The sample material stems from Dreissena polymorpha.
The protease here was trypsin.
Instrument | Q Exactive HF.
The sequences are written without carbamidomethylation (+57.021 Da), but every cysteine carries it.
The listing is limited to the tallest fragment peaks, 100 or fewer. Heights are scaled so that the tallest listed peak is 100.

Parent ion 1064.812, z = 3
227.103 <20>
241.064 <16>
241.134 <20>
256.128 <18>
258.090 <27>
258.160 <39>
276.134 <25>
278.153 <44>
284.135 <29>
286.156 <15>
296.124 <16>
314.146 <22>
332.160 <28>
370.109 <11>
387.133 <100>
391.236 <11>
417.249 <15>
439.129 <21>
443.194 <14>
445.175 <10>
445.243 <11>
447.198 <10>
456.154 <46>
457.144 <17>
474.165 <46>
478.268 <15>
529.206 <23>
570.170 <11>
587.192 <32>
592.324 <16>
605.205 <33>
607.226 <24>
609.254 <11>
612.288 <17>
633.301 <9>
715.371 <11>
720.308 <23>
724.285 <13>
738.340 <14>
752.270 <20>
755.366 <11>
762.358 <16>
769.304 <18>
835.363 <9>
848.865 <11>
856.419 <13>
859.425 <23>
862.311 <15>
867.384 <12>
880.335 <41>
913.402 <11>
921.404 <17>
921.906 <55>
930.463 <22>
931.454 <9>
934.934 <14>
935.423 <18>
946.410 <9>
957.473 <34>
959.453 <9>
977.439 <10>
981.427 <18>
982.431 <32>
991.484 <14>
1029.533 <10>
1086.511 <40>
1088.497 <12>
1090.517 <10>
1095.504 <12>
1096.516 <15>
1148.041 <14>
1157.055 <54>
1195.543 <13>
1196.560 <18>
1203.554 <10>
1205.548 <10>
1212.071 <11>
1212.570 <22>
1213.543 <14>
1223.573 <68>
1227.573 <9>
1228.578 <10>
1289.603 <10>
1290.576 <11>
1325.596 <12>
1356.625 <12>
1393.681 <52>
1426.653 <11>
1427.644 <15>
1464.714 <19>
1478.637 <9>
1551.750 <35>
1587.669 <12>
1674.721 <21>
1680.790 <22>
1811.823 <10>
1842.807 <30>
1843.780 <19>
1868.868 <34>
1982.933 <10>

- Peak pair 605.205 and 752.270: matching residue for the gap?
  Taking the difference yields 147.065, in agreement with phenylalanine (F), residue mass 147.068.

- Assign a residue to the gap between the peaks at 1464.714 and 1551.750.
  Gap: 87.036 | Match: serine (S) | Residue mass: 87.032

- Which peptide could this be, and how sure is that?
  CPESMFQPSFLGMESAGIHETTYNSIMK
Confidence in the match: 0.98

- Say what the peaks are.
  m/z 227.10: int PE
m/z 258.09: b2
m/z 276.13: int FQ
m/z 278.15: y2
m/z 332.16: int PSF
m/z 387.13: b3
m/z 391.24: y3
m/z 445.18: int PESM
m/z 445.24: int PSFL
m/z 456.15: b4-H2O
m/z 474.17: b4
m/z 478.27: y4
m/z 587.19: b5-H2O
m/z 605.21: b5
m/z 612.29: y10++
m/z 738.34: y6-NH3
m/z 752.27: b6
m/z 755.37: y6
m/z 856.42: y7
m/z 862.31: b7-H2O
m/z 880.34: b7
m/z 934.93: y17++
m/z 957.47: y8
m/z 991.48: y18++
m/z 1086.51: y9
m/z 1148.04: y21-H2O++
m/z 1157.06: y21++
m/z 1205.55: y10-H2O
m/z 1212.07: y22-H2O++
m/z 1212.57: y22-NH3++
m/z 1223.57: y10
m/z 1393.68: y12
m/z 1464.71: y13
m/z 1551.75: y14
m/z 1680.79: y15
m/z 1811.82: y16
m/z 1868.87: y17

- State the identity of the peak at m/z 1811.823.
  The signal at m/z 1811.823 is annotated y16: the last 16 residues (MESAGIHETTYNSIMK), charge 1+.